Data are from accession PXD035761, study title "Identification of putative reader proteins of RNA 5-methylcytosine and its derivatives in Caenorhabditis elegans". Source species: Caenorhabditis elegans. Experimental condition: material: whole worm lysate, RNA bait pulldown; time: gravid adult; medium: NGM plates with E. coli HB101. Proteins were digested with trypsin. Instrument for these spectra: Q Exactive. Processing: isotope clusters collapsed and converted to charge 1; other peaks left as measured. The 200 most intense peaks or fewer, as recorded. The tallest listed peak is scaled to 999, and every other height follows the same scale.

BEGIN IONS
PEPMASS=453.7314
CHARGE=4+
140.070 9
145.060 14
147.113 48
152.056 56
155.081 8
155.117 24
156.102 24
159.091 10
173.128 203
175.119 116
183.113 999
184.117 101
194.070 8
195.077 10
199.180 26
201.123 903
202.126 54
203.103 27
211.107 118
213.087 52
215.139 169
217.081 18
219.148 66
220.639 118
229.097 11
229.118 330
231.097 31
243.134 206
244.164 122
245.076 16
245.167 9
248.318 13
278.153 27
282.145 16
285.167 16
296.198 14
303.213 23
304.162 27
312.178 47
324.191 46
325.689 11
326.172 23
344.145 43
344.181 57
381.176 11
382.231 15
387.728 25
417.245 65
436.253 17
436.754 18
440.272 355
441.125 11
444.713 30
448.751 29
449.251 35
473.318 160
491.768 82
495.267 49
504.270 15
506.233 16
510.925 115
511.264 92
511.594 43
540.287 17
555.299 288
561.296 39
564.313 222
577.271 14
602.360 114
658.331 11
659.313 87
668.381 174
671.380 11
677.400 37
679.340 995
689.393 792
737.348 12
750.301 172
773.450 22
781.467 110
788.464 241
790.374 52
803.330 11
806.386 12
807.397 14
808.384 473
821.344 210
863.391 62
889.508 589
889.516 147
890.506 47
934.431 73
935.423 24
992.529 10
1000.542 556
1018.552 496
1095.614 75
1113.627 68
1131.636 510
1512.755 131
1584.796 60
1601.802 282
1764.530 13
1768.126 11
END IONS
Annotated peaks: 147.11 = y1, 303.21 = y2, 440.27 = y3, 220.64 = y3 2+, 555.30 = y4, 278.15 = y4 2+, 668.38 = y5, 781.47 = y6, 448.75 = y7 2+, 510.93 = y12 3+, 1601.80 = y13, 211.11 = b2, 282.15 = b3, 495.27 = b5, 658.33 = b6, 325.69 = y5-H2O 2+, 382.23 = y6-H2O 2+, 504.27 = y8-H2O 2+, 1512.76 = y12-H2O, 183.11 = a2, 285.17 = int(AGR), 506.23 = int(GRYE), 184.12 = a2 M+1, 511.26 = y12 3+ M+1, 511.59 = y12 3+ M+2
Ranked matches:
#1 [Gln->pyro-Glu]-QVAGRYEEDLIDHRK (99%)
Modified residues: cyclisation to pyroglutamate on the N-terminus; Monoisotopic mass: 1810.8962 Da; Mass error: +0.2 ppm; Explained intensity: 25%; Backbone bonds with an ion: 11 of 14; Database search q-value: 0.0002; Measured neutral mass: 1810.896 Da